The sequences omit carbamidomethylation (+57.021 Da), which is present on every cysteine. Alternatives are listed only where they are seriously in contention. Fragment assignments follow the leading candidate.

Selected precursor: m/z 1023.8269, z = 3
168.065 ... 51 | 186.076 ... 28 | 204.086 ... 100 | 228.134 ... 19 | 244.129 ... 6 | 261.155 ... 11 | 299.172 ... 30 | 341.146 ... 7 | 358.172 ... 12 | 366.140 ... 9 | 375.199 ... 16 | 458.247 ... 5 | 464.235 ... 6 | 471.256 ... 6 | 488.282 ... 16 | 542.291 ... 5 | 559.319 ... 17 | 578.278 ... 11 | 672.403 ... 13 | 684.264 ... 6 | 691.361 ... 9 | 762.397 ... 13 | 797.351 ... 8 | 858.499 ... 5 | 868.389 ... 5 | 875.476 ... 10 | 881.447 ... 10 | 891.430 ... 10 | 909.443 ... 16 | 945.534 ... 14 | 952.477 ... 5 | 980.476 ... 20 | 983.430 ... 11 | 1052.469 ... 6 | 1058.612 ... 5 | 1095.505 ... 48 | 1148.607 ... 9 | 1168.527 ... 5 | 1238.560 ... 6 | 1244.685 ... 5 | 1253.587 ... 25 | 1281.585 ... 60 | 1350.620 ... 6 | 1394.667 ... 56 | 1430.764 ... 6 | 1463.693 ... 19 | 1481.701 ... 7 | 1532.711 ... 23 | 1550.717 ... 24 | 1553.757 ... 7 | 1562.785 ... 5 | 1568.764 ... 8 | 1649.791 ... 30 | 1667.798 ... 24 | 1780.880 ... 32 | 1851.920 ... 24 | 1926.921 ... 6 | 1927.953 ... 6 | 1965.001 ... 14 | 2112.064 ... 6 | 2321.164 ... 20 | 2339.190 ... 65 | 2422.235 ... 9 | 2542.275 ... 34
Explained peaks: 261.155 is y_2 +NK | 375.199 is y_3 +N | 488.282 is y_4 +L | 559.319 is y_5 +A | 672.403 is y_6 +L | 858.499 is y_8 +SV | 945.534 is y_9 +S | 1058.612 is y_10 +I | 1430.764 is y_13 +ADW | 1927.953 is y_18 | 2112.064 is y_20 +AL | 228.134 is b_2 +LN | 299.172 is b_3 +A | 909.443 is b_9 | 980.476 is b_10 +A | 1095.505 is b_11 +D | 1281.585 is b_12 +W | 1394.667 is b_13 +I | 1481.701 is b_14 +S | 1667.798 is b_16 +SV | 1780.880 is b_17 +L | 1851.920 is b_18 +A | 1965.001 is b_19 +L | 244.129 is y_2-NH3 | 358.172 is y_3-NH3 | 471.256 is y_4-NH3 | 542.291 is y_5-NH3 | 891.430 is b_9-H2O | 1463.693 is b_14-H2O | 1550.717 is b_15-H2O | 1649.791 is b_16-H2O | 881.447 is a_9 | 952.477 is a_10 | 1253.587 is a_12 | 168.065 is oxonium HexNAc-2H2O | 186.076 is oxonium HexNAc-H2O | 204.086 is oxonium HexNAc | 366.140 is oxonium HexHexNAc | 2339.190 is Y0 | 2542.275 is Y1
Rank 1: LNALGESSHADWISSVLALNN[+730.2644]K (prob. 90%)
Elemental formula: C130H209N31O54
Share of listed intensity explained: 81%
Backbone bonds with an ion: 14 of 21
Order taken from the database: L1-N2, G5-H9, S15-V16, N21-K22

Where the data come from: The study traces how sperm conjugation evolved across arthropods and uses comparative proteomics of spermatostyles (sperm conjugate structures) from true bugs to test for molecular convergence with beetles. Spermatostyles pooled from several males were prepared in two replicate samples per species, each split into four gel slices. The sample: organism: Cuerna striata; material: spermatostyles (pooled from several males); extract: SDS-PAGE gel slice, in-gel tryptic digest; fraction: gel slice 2. Enzymatic digestion was performed using trypsin. Source instrument: Orbitrap Fusion Lumos.